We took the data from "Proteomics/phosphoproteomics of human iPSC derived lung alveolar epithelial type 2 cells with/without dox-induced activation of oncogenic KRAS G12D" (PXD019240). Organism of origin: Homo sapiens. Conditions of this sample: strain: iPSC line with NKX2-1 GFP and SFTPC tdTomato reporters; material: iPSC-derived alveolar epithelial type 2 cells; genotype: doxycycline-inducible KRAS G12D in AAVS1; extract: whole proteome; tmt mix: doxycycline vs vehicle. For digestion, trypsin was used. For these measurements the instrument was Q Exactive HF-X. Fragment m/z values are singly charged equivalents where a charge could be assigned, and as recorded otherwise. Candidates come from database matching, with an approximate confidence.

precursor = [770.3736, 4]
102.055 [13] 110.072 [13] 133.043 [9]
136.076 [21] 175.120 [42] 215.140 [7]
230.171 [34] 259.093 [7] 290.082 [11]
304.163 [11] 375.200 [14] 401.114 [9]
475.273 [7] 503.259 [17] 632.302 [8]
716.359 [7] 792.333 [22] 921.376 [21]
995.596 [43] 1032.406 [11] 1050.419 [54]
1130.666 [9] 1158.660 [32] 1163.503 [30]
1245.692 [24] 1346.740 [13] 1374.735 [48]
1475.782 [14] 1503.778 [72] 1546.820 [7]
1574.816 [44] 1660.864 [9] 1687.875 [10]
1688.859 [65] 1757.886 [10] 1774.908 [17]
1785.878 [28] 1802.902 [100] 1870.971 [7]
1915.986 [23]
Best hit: [TMT6plex]-SASYK[TMT6plex]YSEEANNLIEEC[Carbamidomethyl]EQAER
Confidence in the match: 99%
Modified residues: a TMT 6/10/11-plex tag on the N-terminus, a TMT 6/10/11-plex tag on K5 and carbamidomethylation on C17
Elemental formula: C124[13C]8H206N32[15N]2O48S
Calculated mass: 3077.4654 Da
Precursor mass error: -0.0 ppm
Neutral mass: 3077.465 Da
Identified fragments:
102.055 [13][immonium E] 110.072 [13][n/a] 133.043 [9][immonium C(cam)]
136.076 [21][immonium Y] 175.120 [42][y1+] 215.140 [7][n/a]
230.171 [34][cleaved tag] 259.093 [7][internal EE] 290.082 [11][internal EC[Carbamidomethyl]]
304.163 [11][y2+] 375.200 [14][y3+] 401.114 [9][n/a]
475.273 [7][b3+] 503.259 [17][y4+] 632.302 [8][y5+]
716.359 [7][n/a] 792.333 [22][y6+] 921.376 [21][y7+]
995.596 [43][b5+] 1032.406 [11][y8-H2O+] 1050.419 [54][y8+]
1130.666 [9][a6+] 1158.660 [32][b6+] 1163.503 [30][y9+]
1245.692 [24][b7+] 1346.740 [13][a8+] 1374.735 [48][b8+]
1475.782 [14][a9+] 1503.778 [72][b9+] 1546.820 [7][a10+]
1574.816 [44][b10+] 1660.864 [9][a11+] 1687.875 [10][n/a]
1688.859 [65][b11+] 1757.886 [10][n/a] 1774.908 [17][a12+]
1785.878 [28][b12-NH3+] 1802.902 [100][b12+] 1870.971 [7][n/a]
1915.986 [23][b13+]